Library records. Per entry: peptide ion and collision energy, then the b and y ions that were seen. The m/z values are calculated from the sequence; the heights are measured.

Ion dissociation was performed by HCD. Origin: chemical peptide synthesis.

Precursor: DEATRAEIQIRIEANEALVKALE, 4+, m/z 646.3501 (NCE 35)
148.06 [0.74] (y1)
245.08 [0.23] (b2)
261.14 [0.20] (y2)
316.11 [0.05] (b3)
336.72 [0.05] (y6²⁺)
387.17 [0.03] (b7²⁺)
443.72 [0.03] (b8²⁺)
460.28 [0.40] (y4)
559.34 [0.58] (y5)
613.98 [0.09] (b16³⁺)
642.34 [0.12] (b11²⁺)
647.03 [0.05] (y17³⁺)
672.43 [0.41] (y6)
708.37 [0.03] (b19³⁺)
743.47 [0.13] (y7)
763.40 [0.30] (b13²⁺)
773.34 [0.09] (b7)
774.75 [0.08] (b21³⁺)
780.11 [0.05] (y21³⁺)
798.92 [0.46] (b14²⁺)
812.45 [0.05] (b22³⁺)
855.94 [0.94] (b15²⁺)
872.51 [0.03] (y8)
886.43 [0.05] (b8)
920.46 [1.00] (b16²⁺)
955.98 [0.39] (b17²⁺)
1012.52 [0.12] (b18²⁺)
1062.06 [0.10] (b19²⁺)

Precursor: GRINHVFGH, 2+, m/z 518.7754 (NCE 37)
156.08 [1.00] (y1)
213.10 [0.22] (y2)
289.66 [0.07] (b5²⁺)
360.17 [0.07] (y3)
578.32 [0.23] (b5)
677.38 [0.09] (b6)
824.45 [0.07] (b7)
881.47 [0.17] (b8)

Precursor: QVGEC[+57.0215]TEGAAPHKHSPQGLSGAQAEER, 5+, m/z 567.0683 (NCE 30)
175.12 [0.08] (y1)
228.13 [0.10] (b2)
252.62 [0.08] (y4²⁺)
285.16 [0.01] (b3)
304.16 [0.27] (y2)
316.65 [0.08] (y5²⁺)
414.20 [0.05] (b4)
433.20 [0.43] (y3)
504.24 [1.00] (y4)
509.25 [0.01] (y10²⁺)
574.23 [0.02] (b5)
610.31 [0.04] (y17³⁺)
632.30 [0.24] (y5)
662.31 [0.02] (b19³⁺)
665.32 [0.02] (y13²⁺)
676.67 [0.07] (y20³⁺)
691.33 [0.04] (b20³⁺)
703.34 [0.03] (y6)
710.33 [0.06] (b21³⁺)
719.69 [0.05] (y21³⁺)
734.01 [0.13] (b22³⁺)
753.37 [0.03] (y22³⁺)
760.36 [0.05] (y7)
800.38 [0.03] (b24³⁺)
806.71 [0.03] (y23³⁺)
847.39 [0.05] (y8)

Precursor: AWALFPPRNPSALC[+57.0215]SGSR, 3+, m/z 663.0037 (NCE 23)
258.12 [0.23] (b2)
329.16 [0.24] (b3)
340.16 [0.01] (y6²⁺)
406.20 [0.01] (y4)
442.24 [0.10] (b4)
467.72 [0.02] (y9²⁺)
566.24 [0.02] (y5)
589.31 [0.13] (b5)
602.80 [0.01] (y11²⁺)
619.33 [0.01] (b11²⁺)
651.32 [0.05] (y12²⁺)
654.85 [0.03] (b12²⁺)
679.32 [0.01] (y6)
686.37 [0.01] (b6)
699.85 [1.00] (y13²⁺)
750.36 [0.03] (y7)
773.38 [0.55] (y14²⁺)
791.40 [0.01] (b14²⁺)
829.93 [0.25] (y15²⁺)
865.44 [0.47] (y16²⁺)
1053.56 [0.01] (b9)

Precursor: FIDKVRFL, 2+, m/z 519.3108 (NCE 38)
132.10 [0.05] (y1)
261.16 [0.05] (b2)
331.72 [0.05] (y5²⁺)
376.19 [0.03] (b3)
389.23 [0.07] (y6²⁺)
435.27 [0.07] (y3)
445.78 [0.05] (y7²⁺)
534.34 [0.20] (y4)
662.43 [0.39] (y5)
759.45 [0.03] (b6)
777.46 [1.00] (y6)
890.55 [0.16] (y7)

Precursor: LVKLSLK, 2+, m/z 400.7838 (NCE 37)
147.11 [0.74] (y1)
213.16 [0.12] (b2)
260.20 [0.33] (y2)
294.71 [0.06] (y5²⁺)
341.25 [0.08] (b3)
344.24 [0.04] (y6²⁺)
347.23 [0.94] (y3)
454.34 [0.07] (b4)
460.31 [0.80] (y4)
541.37 [0.10] (b5)
588.41 [1.00] (y5)
687.48 [0.34] (y6)

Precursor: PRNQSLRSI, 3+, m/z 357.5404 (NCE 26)
127.58 [0.02] (b2²⁺)
132.10 [0.05] (y1)
184.61 [0.09] (b3²⁺)
219.13 [0.07] (y2)
244.66 [0.02] (y4²⁺)
248.63 [0.28] (b4²⁺)
254.16 [0.32] (b2)
288.18 [0.03] (y5²⁺)
292.15 [0.14] (b5²⁺)
348.69 [0.02] (b6²⁺)
368.20 [0.27] (b3)
375.24 [0.73] (y3)
426.74 [0.09] (b7²⁺)
470.26 [0.15] (b8²⁺)
487.28 [0.58] (y8²⁺)
488.32 [1.00] (y4)
496.26 [0.20] (b4)
575.35 [0.84] (y5)
583.29 [0.09] (b5)
696.38 [0.01] (b6)
703.41 [0.03] (y6)
817.45 [0.02] (y7)

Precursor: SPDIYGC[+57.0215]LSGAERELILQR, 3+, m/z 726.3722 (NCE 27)
175.12 [0.02] (y1)
185.09 [0.04] (b2)
300.12 [0.28] (b3)
413.20 [0.14] (b4)
576.27 [0.04] (b5)
592.84 [0.01] (y10²⁺)
633.29 [0.01] (b6)
636.36 [0.05] (y11²⁺)
692.90 [0.03] (y12²⁺)
703.82 [0.01] (b13²⁺)
772.91 [0.07] (y13²⁺)
801.43 [0.66] (y14²⁺)
882.96 [1.00] (y15²⁺)
939.50 [0.17] (y16²⁺)
997.01 [0.23] (y17²⁺)
1045.54 [0.02] (y18²⁺)

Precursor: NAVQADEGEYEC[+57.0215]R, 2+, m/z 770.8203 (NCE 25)
175.12 [0.04] (y1)
186.09 [0.50] (b2)
285.16 [1.00] (b3)
335.15 [0.14] (y2)
413.21 [0.16] (b4)
464.19 [0.13] (y3)
471.68 [0.01] (y7²⁺)
484.25 [0.16] (b5)
529.20 [0.01] (y8²⁺)
564.72 [0.01] (y9²⁺)
599.28 [0.07] (b6)
627.26 [0.23] (y4)
628.75 [0.20] (y10²⁺)
678.28 [0.33] (y11²⁺)
713.80 [0.02] (y12²⁺)
728.32 [0.05] (b7)
756.30 [0.08] (y5)
785.34 [0.02] (b8)
813.32 [0.40] (y6)
914.39 [0.04] (b9)
942.36 [0.25] (y7)
1057.39 [0.53] (y8)
1077.45 [0.02] (b10)
1128.43 [0.87] (y9)
1206.49 [0.01] (b11)
1256.48 [0.95] (y10)
1355.55 [0.13] (y11)
1366.52 [0.01] (b12)
1426.59 [0.01] (y12)

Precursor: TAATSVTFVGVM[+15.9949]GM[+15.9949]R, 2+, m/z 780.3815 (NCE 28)
173.09 [0.29] (b2)
175.12 [0.05] (y1)
244.13 [0.22] (b3)
345.18 [0.13] (b4)
379.18 [0.14] (y3)
391.19 [0.02] (y7²⁺)
432.21 [0.03] (b5)
526.21 [0.12] (y4)
531.28 [0.09] (b6)
625.28 [0.13] (y5)
632.33 [0.05] (b7)
682.30 [0.89] (y6)
781.37 [0.57] (y7)
928.44 [0.44] (y8)
1029.49 [1.00] (y9)
1128.55 [0.20] (y10)
1215.59 [0.25] (y11)
1316.63 [0.09] (y12)

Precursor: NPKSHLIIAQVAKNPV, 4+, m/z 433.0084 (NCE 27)
118.09 [0.06] (y1)
212.10 [0.04] (b2)
215.14 [1.00] (y2)
264.66 [0.03] (y5²⁺)
282.65 [0.03] (b5²⁺)
329.18 [0.16] (y3)
339.19 [0.26] (b6²⁺)
340.20 [0.05] (b3)
395.73 [0.61] (b7²⁺)
452.27 [0.55] (b8²⁺)
457.28 [0.19] (y4)
467.62 [0.03] (b13³⁺)
487.79 [0.59] (b9²⁺)
505.63 [0.24] (b14³⁺)
506.64 [0.05] (y14³⁺)
528.31 [0.34] (y5)
537.98 [0.02] (b15³⁺)
538.99 [0.02] (y15³⁺)
551.82 [0.42] (b10²⁺)
564.29 [0.08] (b5)
601.36 [0.20] (b11²⁺)
627.38 [0.08] (y6)
636.87 [0.18] (b12²⁺)
677.37 [0.14] (b6)
700.92 [0.08] (b13²⁺)
757.94 [0.04] (b14²⁺)
790.46 [0.13] (b7)
903.54 [0.03] (b8)
974.58 [0.05] (b9)

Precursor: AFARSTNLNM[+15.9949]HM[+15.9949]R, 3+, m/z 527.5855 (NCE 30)
175.12 [0.27] (y1)
219.11 [0.12] (b2)
230.11 [0.16] (y3²⁺)
303.63 [0.07] (y4²⁺)
322.15 [0.22] (y2)
360.65 [0.10] (y5²⁺)
374.69 [0.10] (b7²⁺)
459.21 [0.35] (y3)
488.25 [0.12] (b9²⁺)
561.77 [0.09] (b10²⁺)
606.25 [0.15] (y4)
630.30 [0.11] (b11²⁺)
634.33 [0.13] (b6)
646.30 [0.07] (y10²⁺)
681.82 [0.30] (y11²⁺)
720.29 [0.27] (y5)
748.37 [1.00] (b7)
755.36 [0.17] (y12²⁺)
861.46 [0.30] (b8)
975.50 [0.11] (b9)